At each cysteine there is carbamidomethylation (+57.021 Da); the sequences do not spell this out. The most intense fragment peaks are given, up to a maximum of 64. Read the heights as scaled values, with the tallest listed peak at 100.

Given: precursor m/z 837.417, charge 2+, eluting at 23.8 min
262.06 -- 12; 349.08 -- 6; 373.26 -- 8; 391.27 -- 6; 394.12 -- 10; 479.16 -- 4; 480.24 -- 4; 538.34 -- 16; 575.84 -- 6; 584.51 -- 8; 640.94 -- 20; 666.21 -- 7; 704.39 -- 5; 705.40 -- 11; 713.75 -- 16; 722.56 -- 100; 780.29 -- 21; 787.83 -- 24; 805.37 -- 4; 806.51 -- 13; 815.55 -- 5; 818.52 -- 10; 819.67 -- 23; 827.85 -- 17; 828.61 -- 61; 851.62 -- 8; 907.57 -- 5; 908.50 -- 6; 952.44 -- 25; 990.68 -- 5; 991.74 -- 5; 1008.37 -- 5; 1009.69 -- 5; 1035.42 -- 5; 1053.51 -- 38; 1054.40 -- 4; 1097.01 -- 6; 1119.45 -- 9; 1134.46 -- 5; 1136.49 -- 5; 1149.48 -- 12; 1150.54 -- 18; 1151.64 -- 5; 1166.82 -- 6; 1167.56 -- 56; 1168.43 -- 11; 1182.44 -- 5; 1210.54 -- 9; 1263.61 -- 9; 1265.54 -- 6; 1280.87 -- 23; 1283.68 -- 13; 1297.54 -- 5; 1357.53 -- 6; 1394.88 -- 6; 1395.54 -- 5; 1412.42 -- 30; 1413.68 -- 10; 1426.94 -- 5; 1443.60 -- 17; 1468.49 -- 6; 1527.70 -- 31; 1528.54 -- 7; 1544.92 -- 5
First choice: VMYLNTTANKFEDK, probability 99%
Modified residues: none | Formula: C74H116N18O24S | Theoretical neutral mass: 1672.8131 Da | Share of listed intensity explained: 78% | Bond coverage: 13 of 13 | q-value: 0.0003 | Source protein: Clostridial hydrophobic W (FXB42_07820, A0A5D0WNU2) | Position in protein: 519-532 | Taxon: Acetobacterium wieringae | Measured neutral mass: 1672.819 Da | Order taken from the database: none
Identified fragments:
y12++ or b6	722.56
precursor-H2O++	828.61
y10	1167.56
y9	1053.51
b13	1527.70
b12	1412.42
y8	952.44
y13++	787.83
y11	1280.87
y6	780.29
y11++	640.94
y10-NH3	1150.54
y12	1443.60
y4	538.34
b7-NH3	806.51
b11	1283.68
y10-H2O	1149.48
y2	262.06
b6-NH3	705.40
y10 isotope	1168.43
b3	394.12
b10-NH3	1119.45
y11-NH3	1263.61
y7	851.62
y10++	584.51
y3-H2O	373.26
b13 isotope	1528.54
y5	666.21
y3	391.27
b11-H2O	1265.54
y10-NH3 isotope	1151.64
b12-NH3	1395.54
b6-H2O	704.39
b9	1008.37
y9-H2O	1035.42
b10	1136.49
y9 isotope	1054.40
b7-H2O	805.37
a4	479.16

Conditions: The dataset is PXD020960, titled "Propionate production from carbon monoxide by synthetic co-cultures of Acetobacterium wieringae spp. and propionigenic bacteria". Species in the dataset: Acetobacterium wieringae and Anaerotignum neopropionicum DSM 3847. Sample details: strain: Acetobacterium wieringae strain JM + Anaerotignum neopropionicum DSM 3847; material: cell pellet; treatment: carbon monoxide with 20 mM acetate; medium: basal medium with 1 mM formate, 0.1 g/L yeast extract, 20 mM acetate, CO/N2/CO2 (50:30:20) headspace; time: day 4; extract: SDS lysate, in-gel trypsin digest; fraction: gel slice 1. Digest: trypsin. Setup: LTQ Orbitrap, CID. Fragment tolerance: 0.5 m/z.